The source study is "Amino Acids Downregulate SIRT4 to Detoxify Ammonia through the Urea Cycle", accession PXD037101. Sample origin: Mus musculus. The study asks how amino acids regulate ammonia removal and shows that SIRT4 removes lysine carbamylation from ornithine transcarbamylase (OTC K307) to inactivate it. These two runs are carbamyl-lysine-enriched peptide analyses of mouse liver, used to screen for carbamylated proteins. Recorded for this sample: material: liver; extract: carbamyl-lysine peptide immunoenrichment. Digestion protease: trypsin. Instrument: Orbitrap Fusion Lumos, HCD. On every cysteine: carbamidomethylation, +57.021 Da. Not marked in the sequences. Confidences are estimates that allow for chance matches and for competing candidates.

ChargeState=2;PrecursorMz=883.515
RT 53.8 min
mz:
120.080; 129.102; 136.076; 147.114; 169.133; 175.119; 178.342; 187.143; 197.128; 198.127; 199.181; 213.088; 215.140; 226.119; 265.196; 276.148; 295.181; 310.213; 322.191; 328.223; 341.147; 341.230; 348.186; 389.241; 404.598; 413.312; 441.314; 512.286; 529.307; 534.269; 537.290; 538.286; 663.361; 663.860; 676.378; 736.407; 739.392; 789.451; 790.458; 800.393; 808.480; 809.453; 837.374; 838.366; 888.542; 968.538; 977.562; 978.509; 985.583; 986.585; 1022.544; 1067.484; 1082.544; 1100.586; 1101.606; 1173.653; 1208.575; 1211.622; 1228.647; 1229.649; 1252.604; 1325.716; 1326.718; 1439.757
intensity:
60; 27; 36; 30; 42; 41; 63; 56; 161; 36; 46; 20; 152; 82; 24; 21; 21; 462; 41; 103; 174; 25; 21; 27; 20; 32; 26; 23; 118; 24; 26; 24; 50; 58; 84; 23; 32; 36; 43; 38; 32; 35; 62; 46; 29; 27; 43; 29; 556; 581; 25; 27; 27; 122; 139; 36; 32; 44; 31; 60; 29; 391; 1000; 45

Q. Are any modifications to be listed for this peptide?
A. Negative.

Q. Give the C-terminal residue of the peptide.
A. That is arginine (R).

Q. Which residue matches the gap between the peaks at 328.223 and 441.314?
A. Gap of 113.091 observed, consistent with residue mass 113.084 for leucine or isoleucine (L/I).

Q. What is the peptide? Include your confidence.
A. ITIIPQDPVLFPGSLR
Match probability: 0.99

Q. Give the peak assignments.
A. 120.080 is F immonium, 175.119 is y_1+, 187.143 is a_2+, 197.128 is b_2-H2O+, 213.088 is internal-DP, 215.140 is b_2+, 226.119 is internal-PQ, 310.213 is b_3-H2O+, 328.223 is b_3+, 341.147 is internal-PQD, 413.312 is a_4+, 441.314 is b_4+, 512.286 is y_5-NH3+, 529.307 is y_5+, 663.361 is y_12++, 663.860 is y_12++ isotope, 676.378 is y_6+, 789.451 is y_7+, 888.542 is y_8+, 968.538 is y_9-NH3+, 977.562 is b_9+, 985.583 is y_9+, 986.585 is y_9+ isotope, 1211.622 is y_11-NH3+, 1228.647 is y_11+, 1325.716 is y_12+

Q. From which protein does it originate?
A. ATP-binding cassette sub-family C member 6 (Abcc6, Q9R1S7), residues 1337 to 1352.

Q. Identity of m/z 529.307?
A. The peak at m/z 529.307 is y_5+: the last 5 residues (PGSLR), charge 1+.